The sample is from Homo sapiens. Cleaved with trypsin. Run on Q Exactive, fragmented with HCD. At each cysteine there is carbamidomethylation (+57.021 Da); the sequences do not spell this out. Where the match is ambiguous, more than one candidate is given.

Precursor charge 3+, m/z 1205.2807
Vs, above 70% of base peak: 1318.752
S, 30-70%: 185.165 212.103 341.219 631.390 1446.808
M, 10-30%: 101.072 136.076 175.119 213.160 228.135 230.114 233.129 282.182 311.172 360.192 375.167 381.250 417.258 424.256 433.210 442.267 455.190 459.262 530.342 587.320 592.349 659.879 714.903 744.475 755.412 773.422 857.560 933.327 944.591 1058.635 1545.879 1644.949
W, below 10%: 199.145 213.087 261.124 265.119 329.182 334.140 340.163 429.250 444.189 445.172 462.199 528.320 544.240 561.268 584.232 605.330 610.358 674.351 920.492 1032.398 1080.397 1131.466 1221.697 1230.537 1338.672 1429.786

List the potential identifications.
LVQTYSVFPNQDEM[Oxidation]SDVVVQPYNSLLTLK[GG]R 99%

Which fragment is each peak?
Imm-Q 101.07, Imm-Y 136.08, y1 175.12, a2 185.17, int(VV) 199.15, int(PN) 212.10, b2 213.16, int(VQ) 228.14, int(QT) 230.11, int(PY-CO) 233.13, int(PY) 261.12, int(TY) 265.12, int(VQT-H2O) 311.17, int(VQT) 329.18, int(PNQ) 340.16, b3 341.22, int(PYN) 375.17, y2 417.26, b4-H2O 424.26, b4 442.27, int(PNQD) 455.19, int(PYNS) 462.20, y3 530.34, int(PNQDE) 584.23, b5-H2O 587.32, b5 605.33, y4 631.39, y10++ 659.88, b6-H2O 674.35, y11-H2O++ 714.90, y5 744.48, b7-H2O 773.42, y6 857.56, b8-H2O 920.49, y7 944.59, y8 1058.64, y9 1221.70, y10 1318.75, y22++ 1338.67, y11-NH3 1429.79, y11 1446.81, y12 1545.88, y13 1644.95

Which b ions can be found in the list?
b2, b3, b4 and b5.

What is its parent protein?
Tubulin gamma-1 chain (TUBG1, P23258), residues 165 to 194.

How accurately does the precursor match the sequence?
The error is +1.9 ppm relative to the theoretical m/z of 1205.2784.